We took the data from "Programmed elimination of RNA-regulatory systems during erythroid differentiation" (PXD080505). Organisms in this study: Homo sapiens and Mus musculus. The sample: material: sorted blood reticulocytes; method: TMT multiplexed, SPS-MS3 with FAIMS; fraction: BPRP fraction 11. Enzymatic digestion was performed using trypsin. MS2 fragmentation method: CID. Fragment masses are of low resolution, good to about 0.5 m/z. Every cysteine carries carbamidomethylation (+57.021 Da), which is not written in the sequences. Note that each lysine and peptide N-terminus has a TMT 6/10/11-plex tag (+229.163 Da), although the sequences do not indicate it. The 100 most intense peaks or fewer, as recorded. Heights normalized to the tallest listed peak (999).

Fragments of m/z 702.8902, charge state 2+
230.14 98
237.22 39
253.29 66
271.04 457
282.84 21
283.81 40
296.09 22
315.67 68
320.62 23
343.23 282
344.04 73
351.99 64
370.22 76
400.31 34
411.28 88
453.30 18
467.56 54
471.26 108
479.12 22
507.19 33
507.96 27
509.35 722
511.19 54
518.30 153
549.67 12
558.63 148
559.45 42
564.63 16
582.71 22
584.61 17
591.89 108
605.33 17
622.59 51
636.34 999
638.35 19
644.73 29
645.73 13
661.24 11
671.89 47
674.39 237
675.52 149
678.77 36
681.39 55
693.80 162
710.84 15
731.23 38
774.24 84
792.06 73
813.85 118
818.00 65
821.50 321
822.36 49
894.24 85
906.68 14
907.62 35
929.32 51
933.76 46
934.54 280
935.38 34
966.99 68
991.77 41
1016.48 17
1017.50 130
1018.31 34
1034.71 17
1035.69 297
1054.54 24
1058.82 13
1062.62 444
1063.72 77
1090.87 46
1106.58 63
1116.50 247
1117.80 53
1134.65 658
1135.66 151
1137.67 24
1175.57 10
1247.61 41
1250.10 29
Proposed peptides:
  IPAYFITVHD - 0.99
Modified residues: only the fixed ones; Formula: C65[13C]4H102N13[15N]O17; Precursor mass error: +0.5 ppm; Cleavages seen: 8 of 9; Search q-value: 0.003; Protein match: Valine--tRNA ligase (Vars1, Q9Z1Q9); Observed mass: 1403.766 Da; Residues whose order the peaks leave open: P2-A3
Ions assigned: 271.04 is y(2), 343.23 is b(1), 370.22 is y(3), 471.26 is y(4), 511.19 is b(3), 636.34 is b(9)²⁺, 674.39 is b(4), 693.80 is p-H2O²⁺, 821.50 is b(5), 822.36 is b(5) 13C, 894.24 is y(7), 934.54 is b(6), 935.38 is b(6) 13C, 1017.50 is b(7)-H2O, 1018.31 is b(7)-H2O 13C, 1035.69 is b(7), 1062.62 is y(9), 1063.72 is y(9) 13C, 1116.50 is b(8)-H2O, 1134.65 is b(8), 1135.66 is b(8) 13C